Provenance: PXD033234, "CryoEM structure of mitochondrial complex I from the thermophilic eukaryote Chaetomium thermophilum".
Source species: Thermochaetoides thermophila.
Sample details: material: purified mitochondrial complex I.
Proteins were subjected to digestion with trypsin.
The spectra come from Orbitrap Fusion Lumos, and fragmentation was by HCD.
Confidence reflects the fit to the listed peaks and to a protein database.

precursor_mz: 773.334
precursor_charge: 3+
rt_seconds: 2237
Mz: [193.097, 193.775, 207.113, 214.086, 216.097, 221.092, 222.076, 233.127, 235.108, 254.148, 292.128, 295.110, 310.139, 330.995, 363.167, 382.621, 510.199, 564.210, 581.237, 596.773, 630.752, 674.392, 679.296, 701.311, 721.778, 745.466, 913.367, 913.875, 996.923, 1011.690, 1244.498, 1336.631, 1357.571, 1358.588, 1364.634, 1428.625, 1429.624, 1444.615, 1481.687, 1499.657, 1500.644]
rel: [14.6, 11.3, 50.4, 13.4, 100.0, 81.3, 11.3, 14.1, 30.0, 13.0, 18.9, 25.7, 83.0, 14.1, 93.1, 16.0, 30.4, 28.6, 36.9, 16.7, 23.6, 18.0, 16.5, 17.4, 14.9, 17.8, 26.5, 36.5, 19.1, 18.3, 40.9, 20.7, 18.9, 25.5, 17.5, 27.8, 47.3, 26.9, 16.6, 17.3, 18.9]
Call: TNFM[+15.9949]APGM[+15.9949]EEDRPMGQIAYGA, uncertain; alternatively TNFM[+15.9949]APGMEEDRPM[+15.9949]GQIAYGA, uncertain
From protein: NADH-ubiquinone oxidoreductase 78 kDa subunit, mitochondrial (CTHT_0005960, G0RYA1) | Position in protein: 730-750 | Protein's organism: Chaetomium thermophilum
Annotated peaks for the leading candidate:
ion	m/z
b2	216.10
b3	363.17
y3	310.14
b5	581.24
b4	510.20
b5-NH3	564.21
b13-CH4SO	1444.62
y3-H2O	292.13